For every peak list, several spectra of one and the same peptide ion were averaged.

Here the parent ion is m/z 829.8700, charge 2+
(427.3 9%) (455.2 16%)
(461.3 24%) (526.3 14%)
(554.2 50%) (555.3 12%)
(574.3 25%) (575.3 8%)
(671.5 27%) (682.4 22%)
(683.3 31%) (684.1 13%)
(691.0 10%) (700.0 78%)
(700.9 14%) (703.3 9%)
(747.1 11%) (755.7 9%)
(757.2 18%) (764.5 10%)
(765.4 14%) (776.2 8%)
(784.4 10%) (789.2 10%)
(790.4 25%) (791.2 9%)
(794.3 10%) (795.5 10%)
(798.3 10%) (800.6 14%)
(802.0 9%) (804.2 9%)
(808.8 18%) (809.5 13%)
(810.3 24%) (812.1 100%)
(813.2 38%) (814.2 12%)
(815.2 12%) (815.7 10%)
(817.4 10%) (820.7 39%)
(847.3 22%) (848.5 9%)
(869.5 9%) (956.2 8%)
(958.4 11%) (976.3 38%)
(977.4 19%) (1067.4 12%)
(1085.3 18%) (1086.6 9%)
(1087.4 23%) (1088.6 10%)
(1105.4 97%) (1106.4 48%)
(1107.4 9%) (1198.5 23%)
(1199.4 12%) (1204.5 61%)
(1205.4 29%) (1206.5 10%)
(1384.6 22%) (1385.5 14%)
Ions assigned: 461.3: y4; 574.3: y5 +L; 703.3: y6 +E; 790.4: y7 +S; 847.3: y8 +G; 976.3: y9 +E; 1105.4: y10 +E; 1204.5: y11 +V; 671.5: y12^2 +H; 700.0: y13^2 +G; 764.5: y14^2 +E; 455.2: b4; 554.2: b5 +V; 683.3: b6 +E; 812.1: b7 +E; 869.5: b8 +G; 956.2: b9 +S; 1085.3: b10 +E; 1198.5: b11 +L; 1384.6: b13 +GE; 958.4: y9-H2O; 794.3: b7-H2O; 1067.4: b10-H2O; 526.3: a5; 820.7: precursor-H2O^2; 555.3: b5 isotope; 575.3: y5 isotope; 813.2: b7 isotope; 977.4: y9 isotope; 1106.4: y10 isotope; 1199.4: b11 isotope; 1205.4: y11 isotope; 1385.5: b13 isotope
Peptide call: MEGHVEEGSELGEQK
Confidence in the match: high
Modified residues: none; Bonds covered: 12 of 14; Protein match: Sodium/glucose cotransporter 2 (Slc5a2, P53792); Location: 1-15; Protein's organism: Rattus norvegicus; Residues whose order the peaks leave open: G12-E13, Q14-K15

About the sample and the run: This sample is of Rattus norvegicus origin. Fragmentation used: CID. Low-resolution MS/MS; allow 0.5 m/z on fragment masses.